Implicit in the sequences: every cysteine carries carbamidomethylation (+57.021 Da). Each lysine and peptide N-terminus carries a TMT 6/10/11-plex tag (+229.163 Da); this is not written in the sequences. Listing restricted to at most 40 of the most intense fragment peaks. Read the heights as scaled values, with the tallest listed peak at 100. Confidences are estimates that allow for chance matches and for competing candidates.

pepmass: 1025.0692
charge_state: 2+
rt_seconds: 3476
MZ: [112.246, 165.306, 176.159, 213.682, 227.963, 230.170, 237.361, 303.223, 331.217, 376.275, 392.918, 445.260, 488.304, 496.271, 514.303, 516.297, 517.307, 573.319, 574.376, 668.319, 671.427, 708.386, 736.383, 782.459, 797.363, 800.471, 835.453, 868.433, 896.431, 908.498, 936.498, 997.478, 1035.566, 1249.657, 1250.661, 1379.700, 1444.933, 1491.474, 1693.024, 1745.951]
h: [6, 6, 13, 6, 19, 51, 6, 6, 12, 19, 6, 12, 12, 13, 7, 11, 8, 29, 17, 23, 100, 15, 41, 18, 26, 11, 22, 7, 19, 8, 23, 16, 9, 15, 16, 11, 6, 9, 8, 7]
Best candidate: TNAGYVTVVDEPPTK
Posterior probability: 0.99
Modified residues: only the fixed ones | Theoretical neutral mass: 2048.1196 Da | Precursor mass error: +2.1 ppm | Share of listed intensity explained: 67% | Backbone bonds with an ion: 12 of 14 | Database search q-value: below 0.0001 | Neutral mass: 2048.124 Da
Marked peaks: 230.17 tag ion, 303.22 a1, 331.22 b1, 376.28 y1, 445.26 b2, 488.30 a3, 516.30 b3, 573.32 b4, 574.38 y3, 671.43 y4, 708.39 a5, 736.38 b5, 782.46 y5-H2O, 800.47 y5, 835.45 b6, 908.50 a7, 936.50 b7, 1035.57 b8, 1249.66 b10, 1250.66 b10 isotope

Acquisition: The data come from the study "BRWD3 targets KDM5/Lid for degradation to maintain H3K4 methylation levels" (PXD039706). The material is from Drosophila melanogaster. The sample: material: embryos; time: 18-24 h after egg laying; extract: anti-HA immunoprecipitation; mixed conditions: BRWD3-HA IP and Oregon-R control IP, 3 replicates each. Proteins were proteolysed with trypsin. Instrument: Orbitrap Fusion (fragmentation by HCD).